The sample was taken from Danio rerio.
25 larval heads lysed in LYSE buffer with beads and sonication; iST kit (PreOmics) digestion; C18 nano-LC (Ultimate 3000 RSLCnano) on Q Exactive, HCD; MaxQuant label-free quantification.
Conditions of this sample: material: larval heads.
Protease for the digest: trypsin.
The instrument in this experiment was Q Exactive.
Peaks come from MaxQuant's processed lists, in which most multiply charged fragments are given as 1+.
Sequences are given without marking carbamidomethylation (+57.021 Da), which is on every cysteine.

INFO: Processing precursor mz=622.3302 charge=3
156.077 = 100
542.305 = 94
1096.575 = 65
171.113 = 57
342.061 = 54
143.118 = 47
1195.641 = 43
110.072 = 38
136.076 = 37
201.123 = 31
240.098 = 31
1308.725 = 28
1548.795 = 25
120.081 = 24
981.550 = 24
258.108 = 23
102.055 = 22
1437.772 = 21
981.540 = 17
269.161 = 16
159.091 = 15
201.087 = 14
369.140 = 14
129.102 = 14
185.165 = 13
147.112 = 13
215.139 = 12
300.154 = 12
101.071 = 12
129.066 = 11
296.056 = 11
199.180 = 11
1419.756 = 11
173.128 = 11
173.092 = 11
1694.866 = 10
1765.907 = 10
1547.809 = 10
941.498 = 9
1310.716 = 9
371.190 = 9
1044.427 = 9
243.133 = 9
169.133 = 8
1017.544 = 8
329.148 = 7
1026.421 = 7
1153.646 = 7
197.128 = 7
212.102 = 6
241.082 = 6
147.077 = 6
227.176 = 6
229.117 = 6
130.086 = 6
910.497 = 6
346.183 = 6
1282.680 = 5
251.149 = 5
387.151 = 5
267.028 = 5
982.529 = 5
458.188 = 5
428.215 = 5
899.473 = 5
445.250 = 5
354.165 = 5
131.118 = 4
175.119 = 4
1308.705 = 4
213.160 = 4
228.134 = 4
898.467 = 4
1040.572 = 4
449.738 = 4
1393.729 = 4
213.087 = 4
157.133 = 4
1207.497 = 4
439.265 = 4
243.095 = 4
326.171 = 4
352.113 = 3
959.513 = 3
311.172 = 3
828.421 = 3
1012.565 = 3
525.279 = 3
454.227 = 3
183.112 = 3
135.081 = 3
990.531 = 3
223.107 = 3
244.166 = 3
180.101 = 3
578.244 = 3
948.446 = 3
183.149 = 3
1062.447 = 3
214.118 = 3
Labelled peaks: 156.08 is y1+, 269.16 is y2+, 439.27 is y4+, 981.55 is y9+, 1096.58 is y10+, 1195.64 is y11+, 1308.73 is y12+, 1437.77 is y13+, 1694.87 is y15+, 1765.91 is y16+, 171.11 is b2+, 300.15 is b3+, 428.22 is b4+, 251.15 is y2-H2O+, 1419.76 is y13-H2O+, 1547.81 is y14-H2O+, 1548.80 is y14-NH3+, 143.12 is a2+, 173.09 is int(AE-CO), 185.17 is int(LV-CO), 199.18 is int(LL-CO), 201.09 is int(AE), 213.16 is int(LV), 215.14 is int(EL-CO), 227.18 is int(LL), 240.10 is int(EQ-H2O), 243.13 is int(EL), 258.11 is int(EQ), 329.15 is int(AEQ), 369.14 is int(EQE-H2O), 371.19 is int(QEL), 387.15 is int(EQE), 458.19 is int(AEQE), 101.07 is Imm-Q, 102.06 is Imm-E, 110.07 is Imm-H
Possible sequences:
- VAEQELVDASERVGLLH 99%
Chemical formula: C80H133N23O28; Precursor mass error: -0.1 ppm; Intensity explained: 56%; Bond coverage: 11 of 16; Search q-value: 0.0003; Precursor neutral mass: 1863.969 Da; Residues the ladder does not order: A9-V13, G14-L15